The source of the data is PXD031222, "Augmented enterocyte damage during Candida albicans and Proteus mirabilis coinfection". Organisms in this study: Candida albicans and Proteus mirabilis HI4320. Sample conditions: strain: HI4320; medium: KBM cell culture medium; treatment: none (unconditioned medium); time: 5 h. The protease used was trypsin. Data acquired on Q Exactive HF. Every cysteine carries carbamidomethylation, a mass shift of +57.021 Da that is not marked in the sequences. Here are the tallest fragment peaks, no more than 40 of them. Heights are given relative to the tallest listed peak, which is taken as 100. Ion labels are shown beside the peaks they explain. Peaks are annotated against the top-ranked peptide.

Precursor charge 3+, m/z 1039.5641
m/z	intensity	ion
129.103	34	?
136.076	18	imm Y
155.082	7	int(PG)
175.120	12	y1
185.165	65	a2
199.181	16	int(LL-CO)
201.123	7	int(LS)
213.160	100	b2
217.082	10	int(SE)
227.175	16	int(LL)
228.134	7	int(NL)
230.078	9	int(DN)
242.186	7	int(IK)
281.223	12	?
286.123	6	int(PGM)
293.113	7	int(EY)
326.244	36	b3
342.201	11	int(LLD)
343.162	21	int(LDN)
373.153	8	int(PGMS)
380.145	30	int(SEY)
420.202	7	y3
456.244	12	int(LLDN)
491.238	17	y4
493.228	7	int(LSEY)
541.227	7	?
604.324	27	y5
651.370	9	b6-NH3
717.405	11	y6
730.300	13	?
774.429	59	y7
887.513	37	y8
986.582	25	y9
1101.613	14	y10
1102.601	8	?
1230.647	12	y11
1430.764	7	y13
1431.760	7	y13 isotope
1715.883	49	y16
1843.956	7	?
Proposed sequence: VLLLDNLSEYIKPGMSIEDVLGIIANMR
Assignment confidence: 99%
Mods: none; Mass error: +1.4 ppm; Explained intensity: 89%; Bond coverage: 14 of 27; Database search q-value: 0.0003; Protein: Pole-localizer protein TmaR (tmaR, B4ETB9); Position in protein: 43-70; Protein's organism: Proteus mirabilis; Neutral mass: 3115.670 Da; Order not shown by the fragments: V1-L2, L4-K12, P13-M15, S16-I17, N26-M27